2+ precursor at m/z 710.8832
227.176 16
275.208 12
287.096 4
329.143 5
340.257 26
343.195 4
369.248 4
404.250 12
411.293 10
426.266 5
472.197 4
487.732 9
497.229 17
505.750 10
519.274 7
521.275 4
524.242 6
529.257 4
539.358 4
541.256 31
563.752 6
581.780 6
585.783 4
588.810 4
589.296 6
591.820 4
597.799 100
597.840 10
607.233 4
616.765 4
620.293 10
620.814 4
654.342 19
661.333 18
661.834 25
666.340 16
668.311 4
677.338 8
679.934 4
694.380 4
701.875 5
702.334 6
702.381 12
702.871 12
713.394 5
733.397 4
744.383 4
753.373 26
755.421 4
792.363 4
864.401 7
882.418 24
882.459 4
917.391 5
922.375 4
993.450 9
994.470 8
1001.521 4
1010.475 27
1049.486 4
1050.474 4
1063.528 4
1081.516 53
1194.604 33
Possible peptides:
#1 LILAQESFDEKK [very high, 99%]
Modified residues: none
Cleavages seen: 10 of 11
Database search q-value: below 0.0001
Residues the ladder does not order: none
Peaks accounted for:
597.799	y10++
1081.516	y9
1194.604	y10
541.256	y9++
1010.475	y8
340.257	b3
753.373	y6
882.418	y7
654.342	y11++
497.229	y8-NH3++
666.340	y5
227.176	b2
275.208	y2
404.250	y3
702.381	p-NH3++
505.750	y8++
411.293	b4
993.450	y8-NH3
519.274	y4
864.401	y7-H2O
589.296	y10-NH3++
701.875	p-H2O++
329.143	internal AQE
426.266	internal ILAQ
539.358	b5
755.421	b7

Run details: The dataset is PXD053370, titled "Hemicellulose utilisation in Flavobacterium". Sample species: Flavobacterium sp. F52. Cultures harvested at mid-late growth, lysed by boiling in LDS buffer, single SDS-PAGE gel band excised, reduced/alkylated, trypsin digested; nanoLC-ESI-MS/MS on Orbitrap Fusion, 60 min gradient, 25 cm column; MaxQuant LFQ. Experimental condition: strain: DSM2064 (UW101); material: whole cells; medium: minimal A medium with xyloglucan. Protease: trypsin. The mass spectrometer used for acquisition was Orbitrap Fusion.